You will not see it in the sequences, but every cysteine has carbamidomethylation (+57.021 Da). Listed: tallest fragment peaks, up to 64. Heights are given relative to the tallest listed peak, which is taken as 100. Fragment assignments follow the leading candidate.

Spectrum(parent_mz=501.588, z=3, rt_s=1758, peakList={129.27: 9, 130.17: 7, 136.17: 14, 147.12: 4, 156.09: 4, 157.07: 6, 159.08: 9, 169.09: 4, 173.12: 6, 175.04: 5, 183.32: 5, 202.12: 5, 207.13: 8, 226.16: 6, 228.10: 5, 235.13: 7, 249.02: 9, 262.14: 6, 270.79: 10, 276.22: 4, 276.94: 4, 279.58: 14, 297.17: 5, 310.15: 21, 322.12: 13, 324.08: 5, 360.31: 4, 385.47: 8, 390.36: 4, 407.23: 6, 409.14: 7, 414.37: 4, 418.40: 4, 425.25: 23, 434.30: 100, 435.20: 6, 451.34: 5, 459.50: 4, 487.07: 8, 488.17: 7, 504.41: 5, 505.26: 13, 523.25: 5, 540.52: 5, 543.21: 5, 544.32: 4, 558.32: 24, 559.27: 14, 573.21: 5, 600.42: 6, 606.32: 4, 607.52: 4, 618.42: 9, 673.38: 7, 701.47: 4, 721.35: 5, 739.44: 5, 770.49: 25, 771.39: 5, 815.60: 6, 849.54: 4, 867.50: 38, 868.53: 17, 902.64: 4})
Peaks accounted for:
147.12: y1
262.14: y2
390.36: y3
558.32: y5
279.58: y5²⁺
673.38: y6
770.49: y7
867.50: y8
434.30: y8²⁺
202.12: b3
360.31: b5
523.25: b6
129.27: y1-H2O
425.25: y8-H2O²⁺
505.26: b6-H2O
136.17: imm Y
771.39: y7+i
868.53: y8+i
Suggested sequence: GGSSAYIPPDPAKDK
Confidence: 0.99
Modifications: none | Source protein: Peptidase S41 (BK022_26465, A0A1S1NZK6) | Organism: Methylorubrum extorquens | Order not fixed by the main ion series: G1-S3, S4-A5, P11-A12

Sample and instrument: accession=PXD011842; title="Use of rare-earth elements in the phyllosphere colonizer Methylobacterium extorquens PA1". The sample material stems from Methylorubrum extorquens PA1. The sample: strain: PA1; material: bacterial cells. Proteolysis was carried out with trypsin. MS2 spectra: HCD, acquired on Orbitrap Fusion. Fragment masses are of low resolution, good to about 0.5 m/z.